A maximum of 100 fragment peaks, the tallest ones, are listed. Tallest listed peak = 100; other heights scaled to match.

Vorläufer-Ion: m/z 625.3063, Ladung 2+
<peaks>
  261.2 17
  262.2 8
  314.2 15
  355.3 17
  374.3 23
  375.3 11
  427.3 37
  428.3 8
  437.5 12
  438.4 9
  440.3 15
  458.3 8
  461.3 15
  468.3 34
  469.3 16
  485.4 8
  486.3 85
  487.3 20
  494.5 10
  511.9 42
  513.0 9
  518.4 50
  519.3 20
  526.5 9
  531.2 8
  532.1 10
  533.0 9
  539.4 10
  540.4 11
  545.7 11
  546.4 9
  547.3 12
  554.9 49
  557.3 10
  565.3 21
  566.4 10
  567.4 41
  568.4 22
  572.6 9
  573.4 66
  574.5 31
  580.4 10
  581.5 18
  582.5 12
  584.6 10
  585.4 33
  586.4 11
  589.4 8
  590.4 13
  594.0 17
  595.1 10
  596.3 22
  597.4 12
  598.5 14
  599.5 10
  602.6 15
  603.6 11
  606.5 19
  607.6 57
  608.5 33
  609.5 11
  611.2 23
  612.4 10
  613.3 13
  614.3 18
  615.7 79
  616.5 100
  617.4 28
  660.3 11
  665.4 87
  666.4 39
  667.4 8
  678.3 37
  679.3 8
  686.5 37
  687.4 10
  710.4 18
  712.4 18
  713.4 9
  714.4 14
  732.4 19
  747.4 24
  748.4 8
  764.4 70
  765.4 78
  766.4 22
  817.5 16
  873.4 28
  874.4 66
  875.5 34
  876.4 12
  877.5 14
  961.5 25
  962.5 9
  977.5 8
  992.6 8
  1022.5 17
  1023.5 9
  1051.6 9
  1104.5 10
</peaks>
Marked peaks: y3 (374.3) | y4 (461.3) | y5 (518.4) | y6 (665.4) | y7 (764.4) | y9 (992.6) | b5 (486.3) | b6 (585.4) | b7 (732.4) | b4-H2O (355.3) | b5-H2O (468.3) | b6-H2O (567.4) | b7-H2O (714.4) | a5 (458.3) | precursor-H2O 2+ (616.5) | b5 M+1 (487.3) | y5 M+1 (519.3) | b6 M+1 (586.4) | y6 M+1 (666.4)
Match: Q[Deamidated]GADIVFGSAQR
Reliability: very high, 98%
Other possibilities: none
Mods: deamidation on Q1 | Elemental formula: C53H84N16O19 | Calculated monoisotopic mass: 1248.6099 Da | Mass error: -9.4 ppm | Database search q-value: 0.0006 | Measured neutral mass: 1248.598 Da

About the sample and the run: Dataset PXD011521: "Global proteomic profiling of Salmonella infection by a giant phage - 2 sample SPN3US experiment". Digested with trypsin. The measurements were made on LTQ Orbitrap Velos. Fragment m/z values are accurate only to about 0.5.